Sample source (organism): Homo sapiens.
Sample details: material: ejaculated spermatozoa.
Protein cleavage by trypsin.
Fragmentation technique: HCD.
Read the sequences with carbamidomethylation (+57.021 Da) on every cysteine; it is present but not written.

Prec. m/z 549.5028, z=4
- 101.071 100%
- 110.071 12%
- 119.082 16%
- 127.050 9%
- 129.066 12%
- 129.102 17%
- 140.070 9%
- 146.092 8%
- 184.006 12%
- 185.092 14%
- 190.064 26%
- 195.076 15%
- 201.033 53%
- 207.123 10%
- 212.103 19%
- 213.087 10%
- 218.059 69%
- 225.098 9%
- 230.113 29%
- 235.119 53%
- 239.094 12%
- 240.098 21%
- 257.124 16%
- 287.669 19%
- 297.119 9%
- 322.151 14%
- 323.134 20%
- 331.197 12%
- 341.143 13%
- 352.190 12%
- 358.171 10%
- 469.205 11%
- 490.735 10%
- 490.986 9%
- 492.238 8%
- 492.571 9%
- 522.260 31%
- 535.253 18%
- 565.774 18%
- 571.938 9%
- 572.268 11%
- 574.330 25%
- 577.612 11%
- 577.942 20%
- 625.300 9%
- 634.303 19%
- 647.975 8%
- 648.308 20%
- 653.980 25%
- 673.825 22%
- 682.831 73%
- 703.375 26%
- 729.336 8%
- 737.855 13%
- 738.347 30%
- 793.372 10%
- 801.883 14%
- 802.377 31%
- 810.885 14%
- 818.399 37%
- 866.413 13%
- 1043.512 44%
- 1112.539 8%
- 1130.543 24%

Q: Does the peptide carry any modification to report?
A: Yes. The peptide carries the following: deamidation on N13.

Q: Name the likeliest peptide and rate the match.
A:
1. GCQTQQQPHSPQN[Deamidated]ESRPSK | 98%

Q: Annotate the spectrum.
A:
m/z 331.20: y3
m/z 574.33: y5
m/z 287.67: y5++
m/z 703.38: y6
m/z 352.19: y6++
m/z 818.40: y7
m/z 1043.51: y9
m/z 522.26: y9++
m/z 1130.54: y10
m/z 565.77: y10++
m/z 634.30: y11++
m/z 682.83: y12++
m/z 810.89: y14++
m/z 218.06: b2
m/z 129.10: y1-H2O
m/z 1112.54: y10-H2O
m/z 625.30: y11-H2O++
m/z 673.83: y12-H2O++
m/z 737.86: y13-H2O++
m/z 738.35: y13-NH3++
m/z 801.88: y14-H2O++
m/z 802.38: y14-NH3++
m/z 866.41: y15-NH3++
m/z 190.06: a2
m/z 185.09: int(SP)
m/z 207.12: int(PH-CO)
m/z 212.10: int(QT-H2O)
m/z 225.10: int(HS)
m/z 230.11: int(QT)
m/z 235.12: int(PH)
m/z 257.12: int(QQ)
m/z 322.15: int(PHS)
m/z 341.14: int(PQN[Deamidated])
m/z 358.17: int(QTQ)
m/z 101.07: Imm-Q
m/z 110.07: Imm-H

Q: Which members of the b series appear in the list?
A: b2.

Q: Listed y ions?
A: y3, y5, y6, y7, y9, y10, y11, y12 and y14.

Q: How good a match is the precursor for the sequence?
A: Calculation gives m/z 549.5028, hence an error of 0.0 ppm.

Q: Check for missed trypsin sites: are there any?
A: Missed sites: 0.